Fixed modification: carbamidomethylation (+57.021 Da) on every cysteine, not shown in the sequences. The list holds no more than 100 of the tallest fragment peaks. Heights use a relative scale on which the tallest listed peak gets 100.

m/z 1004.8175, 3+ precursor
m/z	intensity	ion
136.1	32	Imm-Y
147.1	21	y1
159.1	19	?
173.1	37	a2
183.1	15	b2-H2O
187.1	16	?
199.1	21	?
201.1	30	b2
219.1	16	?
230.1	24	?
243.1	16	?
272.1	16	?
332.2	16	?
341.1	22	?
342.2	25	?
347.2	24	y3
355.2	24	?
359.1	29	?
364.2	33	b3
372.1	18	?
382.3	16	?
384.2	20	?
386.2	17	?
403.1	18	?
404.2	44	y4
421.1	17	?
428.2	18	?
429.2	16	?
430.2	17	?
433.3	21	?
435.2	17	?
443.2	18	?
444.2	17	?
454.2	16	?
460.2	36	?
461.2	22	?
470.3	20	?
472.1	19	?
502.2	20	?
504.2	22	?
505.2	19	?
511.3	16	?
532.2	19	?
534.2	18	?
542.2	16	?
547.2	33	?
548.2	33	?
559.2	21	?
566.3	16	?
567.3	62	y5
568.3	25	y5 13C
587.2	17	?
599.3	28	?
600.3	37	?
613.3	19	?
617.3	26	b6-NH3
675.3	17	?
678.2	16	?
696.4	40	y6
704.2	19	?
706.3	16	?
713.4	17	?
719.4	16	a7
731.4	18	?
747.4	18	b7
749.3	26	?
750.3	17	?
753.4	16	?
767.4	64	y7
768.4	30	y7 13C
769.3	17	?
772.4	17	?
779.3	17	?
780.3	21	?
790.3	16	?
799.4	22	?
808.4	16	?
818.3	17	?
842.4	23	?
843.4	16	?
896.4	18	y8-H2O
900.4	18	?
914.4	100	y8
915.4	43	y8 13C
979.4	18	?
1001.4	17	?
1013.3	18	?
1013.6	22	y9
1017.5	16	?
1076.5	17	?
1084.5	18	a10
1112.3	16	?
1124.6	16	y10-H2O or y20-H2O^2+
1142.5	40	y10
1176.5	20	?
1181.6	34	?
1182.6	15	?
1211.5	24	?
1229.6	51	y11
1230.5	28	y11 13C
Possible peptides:
1. SIYVGNLSYDVTQDDLSEVFAEYGTVK 99%
Elemental formula: C135H202N30O48; Monoisotopic mass: 3011.4288 Da; Precursor error: +0.6 ppm; Matched intensity: 37%; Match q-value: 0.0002; Source protein: RNA-binding region RNP-1 (Tery_4702, Q10VQ9); Location: 2-28; Measured neutral mass: 3011.431 Da

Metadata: The sample under study is from Trichodesmium erythraeum IMS101. Sample details: strain: IMS101. The proteins underwent trypsin digestion. Spectra were acquired on Orbitrap Fusion. Fragment m/z values are accurate only to about 0.5.